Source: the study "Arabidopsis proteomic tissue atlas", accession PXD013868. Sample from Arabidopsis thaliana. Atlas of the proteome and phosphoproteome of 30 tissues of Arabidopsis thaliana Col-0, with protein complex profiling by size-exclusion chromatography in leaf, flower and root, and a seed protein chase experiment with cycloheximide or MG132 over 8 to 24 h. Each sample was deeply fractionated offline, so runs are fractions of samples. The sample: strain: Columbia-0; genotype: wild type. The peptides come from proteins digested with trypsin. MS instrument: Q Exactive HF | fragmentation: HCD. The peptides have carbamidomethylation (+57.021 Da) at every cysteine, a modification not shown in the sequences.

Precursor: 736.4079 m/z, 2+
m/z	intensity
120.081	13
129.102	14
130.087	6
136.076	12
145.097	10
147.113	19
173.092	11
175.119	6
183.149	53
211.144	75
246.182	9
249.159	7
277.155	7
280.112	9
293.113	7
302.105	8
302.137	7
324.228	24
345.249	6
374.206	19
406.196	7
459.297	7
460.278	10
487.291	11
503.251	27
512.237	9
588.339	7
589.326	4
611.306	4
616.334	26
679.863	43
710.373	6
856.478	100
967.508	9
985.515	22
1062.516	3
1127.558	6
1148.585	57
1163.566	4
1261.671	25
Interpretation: LPIYEPGLEDVVK
ID confidence: 99%
Modifications: none
Error: +2.9 ppm
Intensity explained: 89%
Cleavages seen: 10 of 12
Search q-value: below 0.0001
Species: Arabidopsis thaliana
Observed mass: 1470.801 Da
Order not fixed by the main ion series: P6-L8
Interpreted peaks: 129.102 y1-H2O+; 130.087 y1-NH3+; 136.076 imm(Y); 147.113 y1+; 183.149 a2+; 211.144 b2+; 246.182 y2+; 249.159 internal IY-CO; 277.155 internal IY; 293.113 internal YE; 324.228 b3+; 345.249 y3+; 374.206 internal PIY; 406.196 internal IYE; 459.297 a4+; 460.278 y4+; 487.291 b4+; 503.251 internal PIYE; 512.237 internal PGLED; 588.339 a5+; 589.326 y5+; 611.306 internal PGLEDV; 616.334 b5+; 679.863 y12++; 856.478 y8+; 967.508 y9-H2O+; 985.515 y9+; 1127.558 b10+; 1148.585 y10+; 1261.671 y11+